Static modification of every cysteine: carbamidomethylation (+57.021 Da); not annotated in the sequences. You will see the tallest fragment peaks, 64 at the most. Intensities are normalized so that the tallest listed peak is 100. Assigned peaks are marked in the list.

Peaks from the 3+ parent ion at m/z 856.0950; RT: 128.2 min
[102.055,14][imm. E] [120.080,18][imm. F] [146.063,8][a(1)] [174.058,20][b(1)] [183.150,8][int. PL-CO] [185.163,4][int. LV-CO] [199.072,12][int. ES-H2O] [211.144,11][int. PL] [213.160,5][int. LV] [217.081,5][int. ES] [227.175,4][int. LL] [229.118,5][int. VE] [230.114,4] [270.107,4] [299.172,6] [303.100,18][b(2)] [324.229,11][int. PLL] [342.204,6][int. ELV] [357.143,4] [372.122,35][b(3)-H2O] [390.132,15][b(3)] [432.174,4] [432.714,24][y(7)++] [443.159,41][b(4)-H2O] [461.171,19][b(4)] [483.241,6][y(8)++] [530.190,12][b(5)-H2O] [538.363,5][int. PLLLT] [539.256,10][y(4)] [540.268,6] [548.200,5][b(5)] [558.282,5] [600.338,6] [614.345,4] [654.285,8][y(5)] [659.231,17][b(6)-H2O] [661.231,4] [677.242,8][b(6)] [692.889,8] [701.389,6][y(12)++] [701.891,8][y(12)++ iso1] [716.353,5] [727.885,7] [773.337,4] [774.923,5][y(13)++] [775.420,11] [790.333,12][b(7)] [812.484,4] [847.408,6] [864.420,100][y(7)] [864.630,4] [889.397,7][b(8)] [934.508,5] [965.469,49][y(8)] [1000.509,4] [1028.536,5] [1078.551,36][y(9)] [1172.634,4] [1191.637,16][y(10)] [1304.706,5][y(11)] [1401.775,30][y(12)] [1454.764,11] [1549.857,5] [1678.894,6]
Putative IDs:
#1 [+42.0106]-MESASELVEFPLLLTPIDSNYR, 99%
PTMs: acetylation on the N-terminus
Calculated mass: 2565.2673 Da
Cleavages seen: 17 of 21
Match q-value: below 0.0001
Order taken from the database: P16-I17, S19-R22

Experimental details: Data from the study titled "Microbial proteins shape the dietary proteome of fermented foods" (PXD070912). Experimental condition: material: tempeh; extract: SDS lysate, S-Trap tryptic peptides. Protease used: trypsin. MS/MS on Orbitrap Exploris 480, fragmentation by HCD.